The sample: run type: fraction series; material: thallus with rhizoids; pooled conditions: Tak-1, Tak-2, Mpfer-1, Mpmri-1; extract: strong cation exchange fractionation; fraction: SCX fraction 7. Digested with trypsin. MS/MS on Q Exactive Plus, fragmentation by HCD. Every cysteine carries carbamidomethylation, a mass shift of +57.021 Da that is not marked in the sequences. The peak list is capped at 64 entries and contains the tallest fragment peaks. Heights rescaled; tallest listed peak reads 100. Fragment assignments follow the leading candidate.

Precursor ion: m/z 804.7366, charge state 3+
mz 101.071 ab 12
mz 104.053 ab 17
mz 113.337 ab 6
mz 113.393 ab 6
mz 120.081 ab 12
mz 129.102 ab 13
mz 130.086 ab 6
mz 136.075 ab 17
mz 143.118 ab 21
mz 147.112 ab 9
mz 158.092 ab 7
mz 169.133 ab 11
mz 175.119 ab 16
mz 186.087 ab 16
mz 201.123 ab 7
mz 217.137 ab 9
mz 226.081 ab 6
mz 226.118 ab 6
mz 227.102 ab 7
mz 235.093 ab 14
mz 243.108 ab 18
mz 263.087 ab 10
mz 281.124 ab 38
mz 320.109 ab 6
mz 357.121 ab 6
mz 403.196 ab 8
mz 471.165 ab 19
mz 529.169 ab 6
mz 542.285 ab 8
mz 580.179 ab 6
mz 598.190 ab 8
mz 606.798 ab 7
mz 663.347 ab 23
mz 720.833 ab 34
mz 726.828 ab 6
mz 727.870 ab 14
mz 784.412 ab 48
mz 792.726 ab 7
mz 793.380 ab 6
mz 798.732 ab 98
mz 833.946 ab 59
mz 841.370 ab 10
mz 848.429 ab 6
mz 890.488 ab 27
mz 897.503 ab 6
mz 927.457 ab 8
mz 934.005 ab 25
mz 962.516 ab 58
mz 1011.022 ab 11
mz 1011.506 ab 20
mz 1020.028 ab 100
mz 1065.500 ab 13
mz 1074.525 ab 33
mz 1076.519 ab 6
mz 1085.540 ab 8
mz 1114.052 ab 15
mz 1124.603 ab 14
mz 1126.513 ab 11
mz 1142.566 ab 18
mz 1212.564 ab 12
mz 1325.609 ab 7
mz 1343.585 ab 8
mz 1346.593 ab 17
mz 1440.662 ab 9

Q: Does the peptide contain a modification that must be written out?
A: Yes. Present: deamidation on N5.

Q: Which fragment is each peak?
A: y1 (175.119); y8 (927.457); y9++ (542.285); y11++ (663.347); y12++ (727.870); y13++ (784.412); y14++ (833.946); y15++ (890.488); y16++ (934.005); y17++ (962.516); y18++ (1020.028); y19++ (1085.540); y20++ (1114.052); y21++ (1142.566); b2 (186.087); b3 (243.108); y18-H2O++ (1011.022); y18-NH3++ (1011.506); b3-NH3 (226.081); b4-NH3 (357.121); b5-H2O (471.165); b6-NH3 (529.169); a1 (101.071); a2 (158.092); precursor-H2O+++ (798.732); SI internal (201.123); PE internal (227.102); imm. M (104.053)

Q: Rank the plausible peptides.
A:
  QGGMN[+0.9840]GSIVLELERPENQGLNR [0.99]

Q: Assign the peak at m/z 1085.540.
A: The ion at m/z 1085.540 is y19++, corresponding to the last 19 residues (MNGSIVLELERPENQGLNR), charge 2+.

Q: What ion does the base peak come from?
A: m/z 1020.028 is identified as y18++, representing the last 18 residues (NGSIVLELERPENQGLNR), charge 2+.

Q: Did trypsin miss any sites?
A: Zero missed sites.

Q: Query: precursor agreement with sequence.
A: The theoretical m/z is 804.7361, which gives an error of +0.7 ppm.